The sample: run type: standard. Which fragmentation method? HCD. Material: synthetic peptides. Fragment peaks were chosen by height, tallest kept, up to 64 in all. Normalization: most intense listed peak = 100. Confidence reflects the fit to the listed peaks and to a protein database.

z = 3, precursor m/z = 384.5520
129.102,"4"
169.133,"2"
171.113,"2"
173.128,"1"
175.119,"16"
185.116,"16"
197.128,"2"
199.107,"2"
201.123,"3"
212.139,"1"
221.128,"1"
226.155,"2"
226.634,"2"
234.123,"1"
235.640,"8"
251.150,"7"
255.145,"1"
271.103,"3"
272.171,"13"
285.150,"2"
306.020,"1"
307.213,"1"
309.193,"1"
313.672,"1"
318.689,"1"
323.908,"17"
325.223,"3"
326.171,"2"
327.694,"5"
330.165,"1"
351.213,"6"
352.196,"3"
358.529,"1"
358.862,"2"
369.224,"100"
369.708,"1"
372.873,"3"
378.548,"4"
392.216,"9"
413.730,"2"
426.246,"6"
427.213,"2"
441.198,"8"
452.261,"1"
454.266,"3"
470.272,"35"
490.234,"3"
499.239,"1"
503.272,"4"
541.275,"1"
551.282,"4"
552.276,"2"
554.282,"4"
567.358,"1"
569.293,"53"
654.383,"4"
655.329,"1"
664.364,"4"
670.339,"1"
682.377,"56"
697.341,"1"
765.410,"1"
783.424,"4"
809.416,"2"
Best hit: KPVEDITPPR
Confidence: almost certain, 99%
Runners-up: n/a
Mods: none | Molecular formula: C51H86N14O16 | Calculated monoisotopic mass: 1150.6346 Da | Bond coverage: 8 of 9 | Precursor neutral mass: 1150.634 Da
Matched peaks:
129.102,"4" none
169.133,"2" int(PV-CO)
171.113,"2" int(TP-CO)
173.128,"1" none
175.119,"16" y1+
185.116,"16" y3++
197.128,"2" int(PV)
199.107,"2" int(TP)
201.123,"3" none
212.139,"1" none
221.128,"1" none
226.155,"2" b2+
226.634,"2" y4-H2O++
234.123,"1" none
235.640,"8" y4++
251.150,"7" none
255.145,"1" y2-NH3+
271.103,"3" none
272.171,"13" y2+
285.150,"2" b5++
306.020,"1" none
307.213,"1" b3-H2O+
309.193,"1" none
313.672,"1" none
318.689,"1" none
323.908,"17" none
325.223,"3" b3+
326.171,"2" int(PVE)
327.694,"5" none
330.165,"1" int(DIT)
351.213,"6" y3-H2O+
352.196,"3" y3-NH3+
358.529,"1" none
358.862,"2" none
369.224,"100" y3+
369.708,"1" none
372.873,"3" none
378.548,"4" precursor-H2O+++
392.216,"9" b7++
413.730,"2" none
426.246,"6" none
427.213,"2" none
441.198,"8" int(PVED)
452.261,"1" y4-H2O+
454.266,"3" b4+
470.272,"35" y4+
490.234,"3" none
499.239,"1" none
503.272,"4" y9-H2O++
541.275,"1" none
551.282,"4" b5-H2O+
552.276,"2" none
554.282,"4" int(PVEDI)
567.358,"1" none
569.293,"53" b5+
654.383,"4" a6+
655.329,"1" int(PVEDIT)
664.364,"4" b6-H2O+
670.339,"1" none
682.377,"56" b6+
697.341,"1" none
765.410,"1" b7-H2O+
783.424,"4" b7+
809.416,"2" y7-H2O+